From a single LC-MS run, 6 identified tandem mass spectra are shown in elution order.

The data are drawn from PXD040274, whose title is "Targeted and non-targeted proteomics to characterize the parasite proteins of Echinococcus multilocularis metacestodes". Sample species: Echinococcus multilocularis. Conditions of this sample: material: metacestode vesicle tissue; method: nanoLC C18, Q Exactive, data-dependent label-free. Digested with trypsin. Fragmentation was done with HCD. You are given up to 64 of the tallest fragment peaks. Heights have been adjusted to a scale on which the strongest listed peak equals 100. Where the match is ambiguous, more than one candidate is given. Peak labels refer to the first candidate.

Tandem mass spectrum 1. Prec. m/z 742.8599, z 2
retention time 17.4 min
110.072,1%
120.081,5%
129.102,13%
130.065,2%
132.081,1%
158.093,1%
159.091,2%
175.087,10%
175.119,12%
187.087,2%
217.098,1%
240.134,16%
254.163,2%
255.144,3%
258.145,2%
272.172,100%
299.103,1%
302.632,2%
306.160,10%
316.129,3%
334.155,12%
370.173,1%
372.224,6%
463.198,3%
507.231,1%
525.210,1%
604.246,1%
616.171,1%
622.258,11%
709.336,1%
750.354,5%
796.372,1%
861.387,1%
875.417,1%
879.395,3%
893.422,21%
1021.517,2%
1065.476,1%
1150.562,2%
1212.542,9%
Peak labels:
110.072 imm(H)
120.081 imm(F)
158.093 y1-NH3
159.091 imm(W)
175.119 y1
240.134 int. EK-H2O
254.163 y2-H2O
255.144 y2-NH3
258.145 int. EK
272.172 y2
306.160 a2
316.129 int. WE
334.155 b2
370.173 y3-NH3
463.198 b3
507.231 y4-NH3
709.336 y7
796.372 y8
875.417 y9-H2O
893.422 y9
1021.517 y10
1150.562 y11
1212.542 b11
Leading candidate: FWEKPSGGAHDPR at M+1 (confidence 99%)
Calculated mass: 1482.7004 Da
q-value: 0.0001
Measured neutral mass: 1483.705 Da (M+1 peak)

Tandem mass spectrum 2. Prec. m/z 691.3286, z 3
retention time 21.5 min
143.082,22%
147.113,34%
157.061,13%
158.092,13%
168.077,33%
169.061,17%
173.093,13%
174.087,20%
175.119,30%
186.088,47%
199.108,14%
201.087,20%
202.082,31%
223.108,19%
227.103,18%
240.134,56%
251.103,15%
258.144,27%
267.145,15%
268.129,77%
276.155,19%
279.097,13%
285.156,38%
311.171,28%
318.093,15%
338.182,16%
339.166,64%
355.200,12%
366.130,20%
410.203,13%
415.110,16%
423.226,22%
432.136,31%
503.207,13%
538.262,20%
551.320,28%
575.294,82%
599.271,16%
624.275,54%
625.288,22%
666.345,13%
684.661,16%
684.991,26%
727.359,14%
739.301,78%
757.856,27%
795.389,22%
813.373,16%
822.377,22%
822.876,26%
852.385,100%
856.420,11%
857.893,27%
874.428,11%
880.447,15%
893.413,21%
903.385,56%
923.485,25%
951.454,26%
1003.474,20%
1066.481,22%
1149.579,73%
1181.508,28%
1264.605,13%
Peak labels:
143.082 int. AA
147.113 y1
158.092 a2
168.077 b2-H2O
169.061 b2-NH3
173.093 int. AE-CO
186.088 b2
199.108 int. PE-CO
201.087 int. AE
223.108 int. SY-CO
227.103 int. PE
251.103 int. SY
258.144 y2-H2O
267.145 b3-H2O
268.129 b3-NH3
276.155 y2
279.097 int. YD
285.156 b3
338.182 b4-H2O
339.166 b4-NH3
355.200 int. PEK
366.130 int. SYD
410.203 b5-NH3
423.226 y3
538.262 b6-H2O
551.320 y4
575.294 y9^2
599.271 int. PEKED
625.288 b7-H2O
666.345 y5
684.661 parent-H2O^3
684.991 parent-NH3^3
727.359 int. PEKEDK
757.856 y12^2
795.389 y6
813.373 y13-H2O^2
822.377 y13^2
822.876 y13^2 13C
857.893 y14^2
893.413 y15^2
903.385 b9-H2O
923.485 y7
1149.579 y9
1264.605 y10
Leading candidate: QGVAAESYDPEKEDKFEK at M+2 (confidence 99%)
Calculated mass: 2068.9589 Da
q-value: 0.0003
Measured neutral mass: 2070.964 Da (M+2 peak)

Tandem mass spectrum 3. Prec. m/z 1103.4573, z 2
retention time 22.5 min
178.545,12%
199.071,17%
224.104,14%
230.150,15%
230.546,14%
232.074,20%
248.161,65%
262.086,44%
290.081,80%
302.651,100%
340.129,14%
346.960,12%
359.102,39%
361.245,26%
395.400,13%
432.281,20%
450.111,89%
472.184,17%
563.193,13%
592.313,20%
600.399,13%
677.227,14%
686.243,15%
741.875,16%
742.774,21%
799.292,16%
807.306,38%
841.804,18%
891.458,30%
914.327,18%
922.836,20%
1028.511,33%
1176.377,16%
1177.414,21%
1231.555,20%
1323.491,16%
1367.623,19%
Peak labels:
230.150 y2-H2O
232.074 int. C(+57.02)A
248.161 y2
262.086 a2
290.081 b2
361.245 y3
432.281 y4
450.111 b3
563.193 b4
592.313 y5
677.227 b5
891.458 y8
1028.511 y9
1176.377 b9
1367.623 y12
Leading candidate: C(+57.02)EC(+57.02)LNC(+57.02)HSDHGLEC(+57.02)ALTK at M+2 (confidence 99%)
Calculated mass: 2202.8915 Da
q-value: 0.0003
Measured neutral mass: 2204.900 Da (M+2 peak)

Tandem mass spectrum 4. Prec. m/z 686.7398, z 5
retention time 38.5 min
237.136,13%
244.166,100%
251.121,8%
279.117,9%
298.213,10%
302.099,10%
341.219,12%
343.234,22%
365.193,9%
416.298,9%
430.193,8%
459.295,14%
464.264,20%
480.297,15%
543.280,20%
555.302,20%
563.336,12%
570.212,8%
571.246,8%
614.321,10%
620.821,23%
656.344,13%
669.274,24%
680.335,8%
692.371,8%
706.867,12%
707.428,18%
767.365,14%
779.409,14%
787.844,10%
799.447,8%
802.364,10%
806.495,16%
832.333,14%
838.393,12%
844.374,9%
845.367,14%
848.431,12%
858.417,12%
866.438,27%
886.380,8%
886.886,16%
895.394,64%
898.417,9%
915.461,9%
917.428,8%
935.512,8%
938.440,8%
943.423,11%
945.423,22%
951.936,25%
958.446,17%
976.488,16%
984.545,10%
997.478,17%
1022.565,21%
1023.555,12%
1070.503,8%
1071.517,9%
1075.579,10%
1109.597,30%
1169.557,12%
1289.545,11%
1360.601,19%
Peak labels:
237.136 int. HV
244.166 y2
302.099 int. DAD
343.234 y3
365.193 int. NIH
430.193 int. KDAD
464.264 int. VNIH
480.297 y4
555.302 y10^2
570.212 b5
620.821 y11^2
656.344 y12^2
669.274 b6
706.867 y13^2
707.428 y6
802.364 b14^2
806.495 y7
832.333 b7
886.380 b16-H2O^2
886.886 b16-NH3^2
895.394 b16^2
917.428 a8
943.423 b17-NH3^2
945.423 b8
951.936 b17^2
1022.565 y9
1071.517 y29^3
1109.597 y10
1289.545 b11
1360.601 b12
Leading candidate: TNGC(+57.02)HVYLSEQAKDADIITAMSSEVNIHVPK at M+2 (confidence 99%)
Calculated mass: 3426.6548 Da
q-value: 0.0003
Measured neutral mass: 3428.663 Da (M+2 peak)

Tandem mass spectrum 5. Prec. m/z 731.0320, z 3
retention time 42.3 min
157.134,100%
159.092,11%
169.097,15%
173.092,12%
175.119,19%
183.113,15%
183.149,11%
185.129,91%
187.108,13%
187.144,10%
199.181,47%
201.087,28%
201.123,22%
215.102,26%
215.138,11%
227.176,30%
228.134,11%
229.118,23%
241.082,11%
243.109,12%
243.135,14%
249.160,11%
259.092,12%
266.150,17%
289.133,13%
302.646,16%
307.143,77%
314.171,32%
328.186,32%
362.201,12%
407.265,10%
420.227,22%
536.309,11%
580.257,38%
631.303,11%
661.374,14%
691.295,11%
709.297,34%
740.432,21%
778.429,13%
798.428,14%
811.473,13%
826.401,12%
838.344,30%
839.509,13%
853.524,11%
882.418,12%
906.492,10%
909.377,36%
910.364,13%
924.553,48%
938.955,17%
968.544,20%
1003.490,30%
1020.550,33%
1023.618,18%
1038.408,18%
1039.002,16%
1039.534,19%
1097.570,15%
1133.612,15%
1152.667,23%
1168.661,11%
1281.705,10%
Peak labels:
157.134 a2
173.092 int. AE-CO
185.129 b2
187.108 int. DV-CO
199.181 int. LL-CO
201.087 int. AE
201.123 int. LD-CO
215.102 int. DV
215.138 int. EL-CO
227.176 int. LL
229.118 int. LD
241.082 int. EE-H2O
243.135 int. EL
259.092 int. EE
289.133 y2-H2O
307.143 y2
314.171 b3
328.186 int. LDV
420.227 y3
580.257 y4
709.297 y5
838.344 y6
882.418 y14^2
909.377 y7
924.553 b8
938.955 y15^2
1003.490 y16^2
1023.618 b9
1039.002 y17^2
1152.667 b10
1281.705 b11
Leading candidate: LAELLRLDVEEAEEC(+57.02)LC(+57.02)K at M+1 (confidence 99%)
Calculated mass: 2189.0708 Da
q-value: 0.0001
Measured neutral mass: 2190.074 Da (M+1 peak)

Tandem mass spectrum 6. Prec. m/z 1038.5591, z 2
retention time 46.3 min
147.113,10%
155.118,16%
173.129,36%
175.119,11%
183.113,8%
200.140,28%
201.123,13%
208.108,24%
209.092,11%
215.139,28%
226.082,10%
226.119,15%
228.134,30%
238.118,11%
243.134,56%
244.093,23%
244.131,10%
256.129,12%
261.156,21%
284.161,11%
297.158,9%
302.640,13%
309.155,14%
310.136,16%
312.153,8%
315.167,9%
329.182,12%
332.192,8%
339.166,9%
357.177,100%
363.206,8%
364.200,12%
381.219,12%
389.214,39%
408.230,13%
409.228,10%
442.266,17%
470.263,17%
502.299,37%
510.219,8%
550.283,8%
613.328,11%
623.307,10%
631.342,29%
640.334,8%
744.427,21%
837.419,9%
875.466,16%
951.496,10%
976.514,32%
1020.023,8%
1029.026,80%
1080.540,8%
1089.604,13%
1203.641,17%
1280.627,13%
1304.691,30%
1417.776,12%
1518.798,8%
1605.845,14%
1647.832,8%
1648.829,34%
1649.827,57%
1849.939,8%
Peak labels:
147.113 y1
173.129 int. LS-CO
183.113 int. LS-H2O
200.140 int. NL-CO
201.123 int. LS
215.139 a2
226.082 int. EN-H2O
228.134 int. NL
243.134 b2
244.093 int. EN
244.131 y2-NH3
261.156 y2
315.167 y3-NH3
329.182 a3
332.192 y3
339.166 b3-H2O
357.177 b3
389.214 y4
442.266 a4
470.263 b4
502.299 y5
613.328 y6-H2O
631.342 y6
640.334 b6-H2O
744.427 y7
875.466 y8
976.514 y9
1089.604 y10
1203.641 y11
1304.691 y12
1417.776 y13
1605.845 y15
Leading candidate: IENLSTLTNLTMLELGANK at M+1 (confidence 99%)
Calculated mass: 2074.0980 Da
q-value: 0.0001
Measured neutral mass: 2075.104 Da (M+1 peak)